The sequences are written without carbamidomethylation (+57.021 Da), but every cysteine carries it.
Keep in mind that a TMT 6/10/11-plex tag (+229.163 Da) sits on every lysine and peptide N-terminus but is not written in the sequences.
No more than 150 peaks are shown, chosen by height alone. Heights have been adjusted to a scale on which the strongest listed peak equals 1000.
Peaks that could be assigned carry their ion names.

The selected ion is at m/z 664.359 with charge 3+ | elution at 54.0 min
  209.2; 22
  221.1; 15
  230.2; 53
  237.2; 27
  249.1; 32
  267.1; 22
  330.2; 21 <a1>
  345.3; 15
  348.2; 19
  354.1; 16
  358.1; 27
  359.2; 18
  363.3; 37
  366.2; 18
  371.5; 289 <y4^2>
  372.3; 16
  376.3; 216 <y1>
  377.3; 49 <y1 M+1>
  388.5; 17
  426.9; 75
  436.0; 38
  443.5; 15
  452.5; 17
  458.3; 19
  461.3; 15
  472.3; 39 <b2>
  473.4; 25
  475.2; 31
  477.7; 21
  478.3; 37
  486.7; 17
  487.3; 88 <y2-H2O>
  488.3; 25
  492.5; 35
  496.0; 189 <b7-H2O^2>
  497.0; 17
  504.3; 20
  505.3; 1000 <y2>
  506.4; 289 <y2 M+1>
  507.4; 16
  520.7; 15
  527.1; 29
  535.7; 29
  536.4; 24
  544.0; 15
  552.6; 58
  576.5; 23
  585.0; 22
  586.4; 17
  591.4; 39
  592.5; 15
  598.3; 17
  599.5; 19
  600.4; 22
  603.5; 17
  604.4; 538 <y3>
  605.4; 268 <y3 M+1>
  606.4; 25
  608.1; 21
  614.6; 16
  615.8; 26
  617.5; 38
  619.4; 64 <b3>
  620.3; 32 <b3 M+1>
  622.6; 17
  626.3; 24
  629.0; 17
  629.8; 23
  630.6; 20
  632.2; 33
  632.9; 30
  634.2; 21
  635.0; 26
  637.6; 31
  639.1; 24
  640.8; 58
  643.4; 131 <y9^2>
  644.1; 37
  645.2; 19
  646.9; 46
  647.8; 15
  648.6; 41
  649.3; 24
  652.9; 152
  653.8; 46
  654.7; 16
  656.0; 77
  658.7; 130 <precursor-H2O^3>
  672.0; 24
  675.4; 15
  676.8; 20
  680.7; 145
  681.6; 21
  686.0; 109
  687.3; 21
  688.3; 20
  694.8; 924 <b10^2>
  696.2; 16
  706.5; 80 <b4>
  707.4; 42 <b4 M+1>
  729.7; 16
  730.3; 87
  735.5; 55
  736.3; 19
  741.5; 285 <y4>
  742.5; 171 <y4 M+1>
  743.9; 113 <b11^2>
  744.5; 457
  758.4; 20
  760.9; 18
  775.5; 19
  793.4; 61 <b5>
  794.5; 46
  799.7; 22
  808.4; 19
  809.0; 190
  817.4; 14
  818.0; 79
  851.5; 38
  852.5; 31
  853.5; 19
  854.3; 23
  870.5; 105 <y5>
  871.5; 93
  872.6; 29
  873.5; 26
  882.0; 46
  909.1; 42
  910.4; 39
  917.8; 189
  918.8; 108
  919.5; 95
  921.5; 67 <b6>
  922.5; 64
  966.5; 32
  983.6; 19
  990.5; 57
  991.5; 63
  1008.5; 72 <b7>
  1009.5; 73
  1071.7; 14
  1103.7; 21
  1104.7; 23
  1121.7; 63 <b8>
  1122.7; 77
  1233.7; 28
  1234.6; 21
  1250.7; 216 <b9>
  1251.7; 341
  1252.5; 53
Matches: {"QNFSSQSLEHVEK": 0.99}
Mods: only the fixed ones; Molecular formula: C81[13C]8H141N21[15N]2O28; Calculated monoisotopic mass: 1990.0525 Da; Intensity explained: 52%; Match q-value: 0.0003; From protein: DNA excision repair protein ERCC-6-like (ERCC6L, Q2NKX8); Residues: 965-977; Measured neutral mass: 1990.055 Da

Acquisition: Origin (species): Homo sapiens. Conditions of this sample: run type: fraction series; strain: Jurkat; material: cells; health: T-cell acute lymphoblastic leukemia cell line; time: 4 hours; tmt channels: vehicle (DMSO) x3, ALV1 1 µM, ALV2 1 µM; fraction: 23. enzyme=trypsin. Instrument = Orbitrap Fusion Lumos; fragmentation = CID. Fragments were measured at unit resolution, so match them within 0.5 m/z.